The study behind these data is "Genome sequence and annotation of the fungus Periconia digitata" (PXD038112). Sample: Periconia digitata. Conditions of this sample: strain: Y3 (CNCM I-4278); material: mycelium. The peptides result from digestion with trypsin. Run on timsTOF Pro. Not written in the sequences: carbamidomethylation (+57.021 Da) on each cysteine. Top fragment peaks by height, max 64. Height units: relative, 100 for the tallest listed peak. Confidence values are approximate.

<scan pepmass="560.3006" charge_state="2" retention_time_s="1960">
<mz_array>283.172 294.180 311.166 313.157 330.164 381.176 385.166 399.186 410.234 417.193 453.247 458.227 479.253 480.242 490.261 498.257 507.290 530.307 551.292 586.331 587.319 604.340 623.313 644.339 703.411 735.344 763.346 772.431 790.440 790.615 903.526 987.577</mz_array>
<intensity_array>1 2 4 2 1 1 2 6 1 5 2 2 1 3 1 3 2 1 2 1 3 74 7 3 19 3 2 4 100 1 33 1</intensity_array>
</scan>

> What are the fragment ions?
294.180: y2+, 330.164: b3+, 399.186: b4-H2O+, 417.193: b4+, 490.261: y4-NH3+, 498.257: b5-H2O+, 507.290: y4+, 551.292: parent-H2O++, 587.319: y5-NH3+, 604.340: y5+, 703.411: y6+, 772.431: y7-H2O+, 790.440: y7+, 903.526: y8+

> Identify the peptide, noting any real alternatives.
DTISVPNVFK
Conf.: 0.99